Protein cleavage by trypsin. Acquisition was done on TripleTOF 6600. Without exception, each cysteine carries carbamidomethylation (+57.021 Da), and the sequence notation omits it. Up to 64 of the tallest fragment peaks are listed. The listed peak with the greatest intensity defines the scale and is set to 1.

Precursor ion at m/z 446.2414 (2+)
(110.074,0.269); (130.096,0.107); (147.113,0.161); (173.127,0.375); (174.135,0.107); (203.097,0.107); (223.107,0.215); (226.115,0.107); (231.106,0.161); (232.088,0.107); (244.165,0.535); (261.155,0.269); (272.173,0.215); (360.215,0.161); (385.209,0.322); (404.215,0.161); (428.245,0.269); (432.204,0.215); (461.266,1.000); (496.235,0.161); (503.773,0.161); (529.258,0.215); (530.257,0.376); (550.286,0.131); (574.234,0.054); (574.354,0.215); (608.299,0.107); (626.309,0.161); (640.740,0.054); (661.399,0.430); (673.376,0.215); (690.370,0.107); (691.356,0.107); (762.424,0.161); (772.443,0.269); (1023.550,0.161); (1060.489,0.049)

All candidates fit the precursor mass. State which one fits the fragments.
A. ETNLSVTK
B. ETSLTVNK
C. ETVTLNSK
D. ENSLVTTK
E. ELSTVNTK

B fits best. Matching the b and y ions to the spectrum gives 3 for A, 6 for B, 4 for C, 2 for D and 3 for E.

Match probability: 99%
Interpreted peaks: y_1 = 147.113, y_2 = 261.155, y_4 = 461.266, y_5 = 574.354, y_6 = 661.399, y_7 = 762.424